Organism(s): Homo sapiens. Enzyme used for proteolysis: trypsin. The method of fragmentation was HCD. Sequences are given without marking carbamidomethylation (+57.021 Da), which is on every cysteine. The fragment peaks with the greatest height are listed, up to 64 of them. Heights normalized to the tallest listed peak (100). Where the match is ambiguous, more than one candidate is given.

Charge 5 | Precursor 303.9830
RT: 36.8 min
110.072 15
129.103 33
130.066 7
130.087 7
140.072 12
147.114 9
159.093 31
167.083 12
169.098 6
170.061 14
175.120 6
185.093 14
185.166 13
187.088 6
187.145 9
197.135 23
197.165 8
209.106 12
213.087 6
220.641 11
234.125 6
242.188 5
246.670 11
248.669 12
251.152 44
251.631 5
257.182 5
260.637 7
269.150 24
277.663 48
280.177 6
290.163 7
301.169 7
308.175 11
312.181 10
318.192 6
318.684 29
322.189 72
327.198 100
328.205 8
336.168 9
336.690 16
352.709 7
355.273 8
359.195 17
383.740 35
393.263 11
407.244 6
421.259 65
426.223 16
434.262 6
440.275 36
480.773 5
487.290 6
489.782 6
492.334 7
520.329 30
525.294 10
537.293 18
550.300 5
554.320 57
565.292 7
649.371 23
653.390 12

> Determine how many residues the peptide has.
13 residues.

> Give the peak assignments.
110.072: imm H
129.103: y_1-H2O
130.087: y_1-NH3
147.114: y_1
209.106: internal HA
220.641: y_3++
251.152: b_2
269.150: y_4-NH3++
277.663: y_4++
308.175: internal HAV
318.684: y_5-NH3++
322.189: b_3
327.198: y_5++
383.740: y_6++
393.263: a_4
407.244: internal HAVV
421.259: b_4
434.262: y_7++
440.275: y_3
489.782: y_8-H2O++
492.334: a_5
520.329: b_5
537.293: y_4-NH3
554.320: y_4
649.371: b_6
653.390: y_5

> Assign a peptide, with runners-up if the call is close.
LHAVVETLVNHRK
Posterior probability: 99%
Close rivals: n/a

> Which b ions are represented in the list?
b2, b3, b4, b5 and b6.

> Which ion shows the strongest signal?
m/z 327.198 = y_5++; the last 5 residues (VNHRK), charge 2+.

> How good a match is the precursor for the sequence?
Calculation gives m/z 303.9809, hence an error of +6.9 ppm.

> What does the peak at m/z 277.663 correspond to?
m/z 277.663 is identified as y_4++, representing the last 4 residues (NHRK), charge 2+.